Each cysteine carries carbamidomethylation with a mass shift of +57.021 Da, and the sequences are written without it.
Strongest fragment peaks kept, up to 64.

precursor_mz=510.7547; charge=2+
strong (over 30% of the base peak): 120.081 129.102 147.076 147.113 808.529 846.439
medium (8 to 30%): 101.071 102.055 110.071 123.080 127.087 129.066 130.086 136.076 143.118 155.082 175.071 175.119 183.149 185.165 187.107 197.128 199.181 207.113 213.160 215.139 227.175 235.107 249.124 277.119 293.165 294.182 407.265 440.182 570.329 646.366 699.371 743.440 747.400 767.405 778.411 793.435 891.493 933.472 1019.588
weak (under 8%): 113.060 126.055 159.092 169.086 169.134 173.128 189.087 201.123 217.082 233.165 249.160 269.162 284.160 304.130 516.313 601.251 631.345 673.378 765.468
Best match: SSFEYLFK
Probability: 99%
Lower-ranked matches: none found
PTMs: none; Molecular formula: C50H69N9O14; Monoisotopic mass: 1019.4964 Da; Mass error: -1.5 ppm; Share of listed intensity explained: 44%; Bonds covered: 7 of 7; Precursor neutral mass: 1019.495 Da; Order not fixed by the main ion series: none
Explained peaks:
m/z 102.055: Imm-E
m/z 120.081: Imm-F
m/z 129.102: y1-18
m/z 130.086: y1-17
m/z 136.076: Imm-Y
m/z 147.076: a2
m/z 147.113: y1
m/z 175.071: b2
m/z 294.182: y2
m/z 304.130: b3-18
m/z 407.265: y3
m/z 440.182: int FEY
m/z 570.329: y4
m/z 699.371: y5
m/z 846.439: y6
m/z 933.472: y7

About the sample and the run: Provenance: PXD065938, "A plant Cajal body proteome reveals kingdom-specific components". The analysed material came from Nicotiana benthamiana. The sample: material: leaf nuclear fractions and isolated Cajal bodies; extract: fluorescence-activated sorted nuclei and particles, crosslink reversed; method: label-free, Orbitrap Exploris 480, top20 HCD; pooled peak list. Protein digestion was performed with trypsin. These are deconvoluted peaks, so an ion of higher charge, the precursor included, can appear at its 1+ m/z.